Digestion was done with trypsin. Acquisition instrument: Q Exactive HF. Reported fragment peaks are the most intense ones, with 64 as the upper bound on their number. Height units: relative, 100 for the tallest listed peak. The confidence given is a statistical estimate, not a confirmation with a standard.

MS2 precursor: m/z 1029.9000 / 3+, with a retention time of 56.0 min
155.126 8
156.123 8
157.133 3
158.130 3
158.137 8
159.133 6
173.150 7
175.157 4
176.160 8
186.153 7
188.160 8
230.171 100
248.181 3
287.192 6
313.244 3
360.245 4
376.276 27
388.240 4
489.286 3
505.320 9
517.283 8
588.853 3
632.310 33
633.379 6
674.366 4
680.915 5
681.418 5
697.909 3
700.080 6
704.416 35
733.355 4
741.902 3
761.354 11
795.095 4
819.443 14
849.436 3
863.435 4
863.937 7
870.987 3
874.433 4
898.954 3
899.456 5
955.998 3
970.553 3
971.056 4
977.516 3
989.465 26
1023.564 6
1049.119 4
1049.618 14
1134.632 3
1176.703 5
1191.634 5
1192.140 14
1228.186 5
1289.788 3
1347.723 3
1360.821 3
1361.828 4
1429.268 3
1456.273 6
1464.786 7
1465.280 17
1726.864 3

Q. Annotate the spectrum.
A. y1 (376.276), y2 (505.320), y3 (633.379), y4 (704.416), y5 (819.443), y6 (1176.703), y6(2+) (588.853), b1 (287.192), b2 (388.240), b3 (517.283), b4 (632.310), b5 (761.354), b7 (989.465), b11(2+) (863.435), a2 (360.245), a3 (489.286), a5 (733.355), tag ion (230.171), b11(2+) isotope (863.937)

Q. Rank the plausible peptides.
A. (tmt)-GTEDEVEK(tmt)YSESVK(tmt)DAQEK(tmt)
Confidence in the match: 0.90
Other candidates: none

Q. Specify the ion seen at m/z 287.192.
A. Assignment for m/z 287.192: b1, i.e. the first residue (G), charge 1+.